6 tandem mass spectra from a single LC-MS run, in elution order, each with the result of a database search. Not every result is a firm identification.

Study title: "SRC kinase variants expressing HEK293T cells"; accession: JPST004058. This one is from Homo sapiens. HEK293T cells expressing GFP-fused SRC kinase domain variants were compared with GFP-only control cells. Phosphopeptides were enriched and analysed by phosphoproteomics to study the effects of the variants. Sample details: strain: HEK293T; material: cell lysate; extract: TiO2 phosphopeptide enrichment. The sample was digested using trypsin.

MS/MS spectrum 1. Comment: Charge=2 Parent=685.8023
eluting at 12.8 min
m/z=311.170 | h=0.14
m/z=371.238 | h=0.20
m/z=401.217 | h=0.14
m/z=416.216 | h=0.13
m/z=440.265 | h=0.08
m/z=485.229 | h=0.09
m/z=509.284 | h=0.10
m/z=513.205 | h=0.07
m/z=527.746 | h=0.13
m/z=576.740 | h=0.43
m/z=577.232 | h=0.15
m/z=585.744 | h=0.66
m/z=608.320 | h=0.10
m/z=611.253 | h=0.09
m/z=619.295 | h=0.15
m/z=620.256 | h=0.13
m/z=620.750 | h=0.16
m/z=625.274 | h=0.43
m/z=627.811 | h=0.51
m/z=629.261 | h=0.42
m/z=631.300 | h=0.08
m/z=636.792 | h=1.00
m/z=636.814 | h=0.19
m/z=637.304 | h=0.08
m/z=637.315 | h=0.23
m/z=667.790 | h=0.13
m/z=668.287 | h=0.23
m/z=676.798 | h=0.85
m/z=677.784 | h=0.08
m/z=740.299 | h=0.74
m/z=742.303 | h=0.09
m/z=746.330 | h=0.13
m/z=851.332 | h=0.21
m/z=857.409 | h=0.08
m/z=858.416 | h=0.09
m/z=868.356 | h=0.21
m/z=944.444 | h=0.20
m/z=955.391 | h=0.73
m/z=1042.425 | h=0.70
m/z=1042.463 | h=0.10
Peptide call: LSQSSQDSS(+79.97)PVR - 0.95
Mods: phosphorylation on S9
Share of listed intensity explained: 71%
Peak labels:
- 311.170: b3-H2O+
- 371.238: y3+
- 416.216: b4+
- 440.265: y4-H3PO4+
- 485.229: b5-H2O+
- 513.205: y9-NH3++
- 576.740: y10-H2O++
- 577.232: y10-NH3++
- 585.744: y10++
- 620.256: y11-H2O++
- 620.750: y11-NH3++
- 625.274: y5+
- 629.261: y11++
- 631.300: b6+
- 636.814: precursor-H3PO4++
- 637.315: precursor-H3PO4++ isotope
- 676.798: precursor-H2O++
- 740.299: y6+
- 746.330: b7+
- 851.332: y7-NH3+
- 857.409: y8-H3PO4+
- 868.356: y7+
- 944.444: y9-H3PO4+
- 955.391: y8+
- 1042.425: y9+

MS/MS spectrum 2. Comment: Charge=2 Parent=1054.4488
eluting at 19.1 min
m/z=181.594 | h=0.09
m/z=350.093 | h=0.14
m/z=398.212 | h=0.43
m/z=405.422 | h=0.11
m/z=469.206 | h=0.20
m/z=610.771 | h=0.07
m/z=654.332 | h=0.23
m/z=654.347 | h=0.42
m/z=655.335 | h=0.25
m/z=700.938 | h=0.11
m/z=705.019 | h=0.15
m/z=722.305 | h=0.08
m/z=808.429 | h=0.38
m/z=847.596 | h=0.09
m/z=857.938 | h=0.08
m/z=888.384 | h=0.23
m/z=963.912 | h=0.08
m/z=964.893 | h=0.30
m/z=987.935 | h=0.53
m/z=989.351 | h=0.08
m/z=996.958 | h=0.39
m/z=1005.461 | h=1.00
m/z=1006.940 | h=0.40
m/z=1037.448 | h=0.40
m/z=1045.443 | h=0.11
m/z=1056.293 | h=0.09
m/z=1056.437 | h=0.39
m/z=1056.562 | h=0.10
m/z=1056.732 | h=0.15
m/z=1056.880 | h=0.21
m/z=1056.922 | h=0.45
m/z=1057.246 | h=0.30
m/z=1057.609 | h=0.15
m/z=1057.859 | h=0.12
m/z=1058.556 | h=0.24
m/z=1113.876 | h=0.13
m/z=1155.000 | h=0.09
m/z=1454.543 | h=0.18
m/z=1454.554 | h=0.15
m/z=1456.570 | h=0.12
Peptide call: FIHQQPQSSS(+79.97)PVY(+79.97)GSSAK - 0.15; FIHQQPQSS(+79.97)SPVY(+79.97)GSSAK - 0.10; FIHQQPQS(+79.97)SSPVY(+79.97)GSSAK - 0.05; FIHQQPQS(+79.97)SS(+79.97)PVYGSSAK - 0.05
Peak labels for the first candidate:
- 398.212: b3+
- 654.332: b5+
- 888.384: y8+
- 1005.461: precursor-H3PO4++
- 1045.443: precursor-H2O++
- 1454.554: y13+

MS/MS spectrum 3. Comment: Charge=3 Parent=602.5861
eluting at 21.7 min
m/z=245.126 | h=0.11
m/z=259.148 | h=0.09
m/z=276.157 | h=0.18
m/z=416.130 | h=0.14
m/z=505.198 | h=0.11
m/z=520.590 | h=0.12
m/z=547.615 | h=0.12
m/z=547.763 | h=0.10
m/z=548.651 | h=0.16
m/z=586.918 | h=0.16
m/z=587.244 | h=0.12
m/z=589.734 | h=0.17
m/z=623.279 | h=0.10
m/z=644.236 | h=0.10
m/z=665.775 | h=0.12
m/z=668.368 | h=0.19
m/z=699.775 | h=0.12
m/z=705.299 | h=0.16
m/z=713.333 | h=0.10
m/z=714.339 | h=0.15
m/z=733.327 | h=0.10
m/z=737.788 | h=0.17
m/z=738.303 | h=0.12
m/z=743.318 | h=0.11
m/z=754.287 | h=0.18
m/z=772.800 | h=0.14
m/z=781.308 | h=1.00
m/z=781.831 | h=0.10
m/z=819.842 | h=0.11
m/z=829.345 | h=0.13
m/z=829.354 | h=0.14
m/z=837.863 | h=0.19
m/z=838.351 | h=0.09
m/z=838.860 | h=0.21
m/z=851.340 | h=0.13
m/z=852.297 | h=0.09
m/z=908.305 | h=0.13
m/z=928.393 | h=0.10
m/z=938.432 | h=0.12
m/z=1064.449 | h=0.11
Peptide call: MISSGHELTTDY(+79.97)DEK - 0.75; MISSGHELT(+79.97)TDYDEK - 0.05
Peak labels for the first candidate:
- 276.157: y2+
- 665.775: y10++
- 737.788: y12++
- 772.800: y13-NH3++
- 781.308: y13++
- 829.345: y14-NH3++
- 837.863: y14++
- 938.432: b9-H2O+

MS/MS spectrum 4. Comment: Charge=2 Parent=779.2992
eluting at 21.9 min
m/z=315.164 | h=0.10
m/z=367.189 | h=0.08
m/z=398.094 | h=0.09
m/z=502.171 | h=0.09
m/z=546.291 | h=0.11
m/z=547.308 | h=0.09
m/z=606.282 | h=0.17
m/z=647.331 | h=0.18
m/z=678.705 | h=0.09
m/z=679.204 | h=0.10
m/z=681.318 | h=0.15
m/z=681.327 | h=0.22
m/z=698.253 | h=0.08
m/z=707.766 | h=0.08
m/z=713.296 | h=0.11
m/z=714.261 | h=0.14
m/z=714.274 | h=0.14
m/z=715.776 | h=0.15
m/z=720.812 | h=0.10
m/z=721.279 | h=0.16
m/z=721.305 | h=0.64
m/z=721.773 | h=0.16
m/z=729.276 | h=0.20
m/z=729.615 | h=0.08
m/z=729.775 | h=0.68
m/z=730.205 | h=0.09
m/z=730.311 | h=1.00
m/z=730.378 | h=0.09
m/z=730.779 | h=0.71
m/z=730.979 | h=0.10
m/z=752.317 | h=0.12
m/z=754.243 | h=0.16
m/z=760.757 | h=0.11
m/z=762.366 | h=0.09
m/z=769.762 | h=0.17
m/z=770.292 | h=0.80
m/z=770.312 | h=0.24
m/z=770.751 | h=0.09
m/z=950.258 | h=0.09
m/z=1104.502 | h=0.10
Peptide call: EKGS(+79.97)FS(+79.97)DTGLGDGK - 0.90
Mods: phosphorylation on S4 and phosphorylation on S6
Share of listed intensity explained: 29%
Peak labels:
- 315.164: b3+
- 546.291: y6+
- 647.331: y7+
- 698.253: b6-H3PO4+
- 730.311: precursor-H3PO4++
- 762.366: y8+
- 770.292: precursor-H2O++

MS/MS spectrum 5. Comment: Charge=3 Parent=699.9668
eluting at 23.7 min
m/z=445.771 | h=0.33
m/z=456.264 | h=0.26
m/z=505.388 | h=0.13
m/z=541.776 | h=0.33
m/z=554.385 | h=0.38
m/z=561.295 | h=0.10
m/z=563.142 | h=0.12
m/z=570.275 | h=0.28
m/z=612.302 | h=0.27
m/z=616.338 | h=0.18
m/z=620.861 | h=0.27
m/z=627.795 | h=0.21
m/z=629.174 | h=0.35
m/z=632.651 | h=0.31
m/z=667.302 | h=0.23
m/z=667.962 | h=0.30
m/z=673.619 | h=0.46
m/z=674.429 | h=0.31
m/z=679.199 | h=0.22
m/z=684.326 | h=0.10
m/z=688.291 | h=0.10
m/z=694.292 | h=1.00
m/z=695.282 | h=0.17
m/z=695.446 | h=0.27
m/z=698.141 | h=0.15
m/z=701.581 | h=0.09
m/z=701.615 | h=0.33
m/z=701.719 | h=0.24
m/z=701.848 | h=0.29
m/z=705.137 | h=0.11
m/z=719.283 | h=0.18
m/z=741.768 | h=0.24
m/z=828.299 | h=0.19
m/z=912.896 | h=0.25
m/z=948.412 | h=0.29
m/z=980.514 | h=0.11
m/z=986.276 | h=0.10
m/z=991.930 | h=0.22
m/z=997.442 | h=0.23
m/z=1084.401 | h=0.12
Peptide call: DSAY(+79.97)QSITHY(+79.97)RPVSASR - 0.55; DSAY(+79.97)QS(+79.97)ITHYRPVSASR - 0.20
Peak labels for the first candidate:
- 616.338: y6+
- 667.302: precursor-H3PO4+++
- 694.292: precursor-NH3+++
- 741.768: b11++
- 912.896: y14++
- 948.412: y15++
- 991.930: y16++
- 997.442: y8-H2O+

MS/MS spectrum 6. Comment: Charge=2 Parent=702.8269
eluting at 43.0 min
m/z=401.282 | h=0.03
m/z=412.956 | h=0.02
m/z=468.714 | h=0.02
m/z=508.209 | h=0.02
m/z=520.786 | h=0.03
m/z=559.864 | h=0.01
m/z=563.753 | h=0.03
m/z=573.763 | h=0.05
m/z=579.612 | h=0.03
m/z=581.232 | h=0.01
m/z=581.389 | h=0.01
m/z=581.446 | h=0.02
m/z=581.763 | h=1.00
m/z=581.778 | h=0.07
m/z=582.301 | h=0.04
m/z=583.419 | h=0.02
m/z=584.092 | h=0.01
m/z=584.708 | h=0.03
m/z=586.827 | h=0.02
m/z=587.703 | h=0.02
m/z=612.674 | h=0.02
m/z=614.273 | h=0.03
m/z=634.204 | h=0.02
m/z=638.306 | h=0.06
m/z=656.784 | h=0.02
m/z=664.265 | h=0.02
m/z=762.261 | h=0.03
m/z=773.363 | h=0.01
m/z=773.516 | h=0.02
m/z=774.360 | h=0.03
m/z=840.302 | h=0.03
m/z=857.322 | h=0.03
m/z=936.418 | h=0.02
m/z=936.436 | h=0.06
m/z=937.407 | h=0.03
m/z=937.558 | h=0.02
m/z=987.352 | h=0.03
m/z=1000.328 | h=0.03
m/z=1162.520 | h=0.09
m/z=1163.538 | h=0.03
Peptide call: ELPEYY(+79.97)ELIR - 0.98
Mods: phosphorylation on Y6
Share of listed intensity explained: 59%
Peak labels:
- 401.282: y3+
- 468.714: y6++
- 581.763: y8++
- 638.306: y9++
- 773.363: y5+
- 857.322: b6-H2O+
- 936.418: y6+
- 1162.520: y8+